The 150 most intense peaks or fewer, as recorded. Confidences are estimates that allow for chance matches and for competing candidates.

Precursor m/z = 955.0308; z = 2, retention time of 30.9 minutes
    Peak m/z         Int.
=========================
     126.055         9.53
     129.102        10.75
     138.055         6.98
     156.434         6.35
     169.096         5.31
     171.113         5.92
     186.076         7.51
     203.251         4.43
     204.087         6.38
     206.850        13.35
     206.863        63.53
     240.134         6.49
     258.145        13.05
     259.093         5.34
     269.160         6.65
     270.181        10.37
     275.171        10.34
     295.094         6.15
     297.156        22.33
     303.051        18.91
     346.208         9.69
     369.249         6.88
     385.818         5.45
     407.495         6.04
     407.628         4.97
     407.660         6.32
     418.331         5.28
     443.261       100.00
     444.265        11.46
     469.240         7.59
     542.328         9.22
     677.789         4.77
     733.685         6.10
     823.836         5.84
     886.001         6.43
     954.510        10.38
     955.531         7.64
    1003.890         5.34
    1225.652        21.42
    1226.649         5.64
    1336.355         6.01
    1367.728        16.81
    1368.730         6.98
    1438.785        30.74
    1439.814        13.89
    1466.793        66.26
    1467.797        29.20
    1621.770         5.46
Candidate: AVVVLTGGRGAEDAAVPAQK
Match confidence: high, 90%
Modified residues: none | Elemental formula: C82H141N25O27 | Theoretical neutral mass: 1908.0429 Da | Error: +2.2 ppm | Intensity explained: 55% | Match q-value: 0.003 | Source protein: von Willebrand factor A domain-containing protein 2 (VWA2, Q5GFL6) | Organism: Homo sapiens | Stretches of unproven order: A1-V2, L5-D13, Q19-K20
Identified fragments: 129.10 y1-H2O; 169.10 internal-PA; 171.11 b2; 258.15 y2-NH3; 270.18 b3; 275.17 y2; 297.16 internal-PAQ; 346.21 y3; 369.25 b4; 443.26 y4; 444.27 y4+i; 542.33 y5; 1225.65 b13; 1226.65 b13+i; 1367.73 b15; 1368.73 b15+i; 1466.79 b16; 1467.80 b16+i

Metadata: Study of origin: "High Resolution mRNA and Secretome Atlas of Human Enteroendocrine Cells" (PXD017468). Species: Homo sapiens. The sample: material: organoid conditioned medium; treatment: forskolin; dose: 10 µM; time: 24 h secretion after 5 days differentiation; extract: 10 kDa filtrate, endogenous peptides. Peptides were generated by digestion with trypsin. For these measurements the instrument was Q Exactive HF and fragmentation was done by HCD.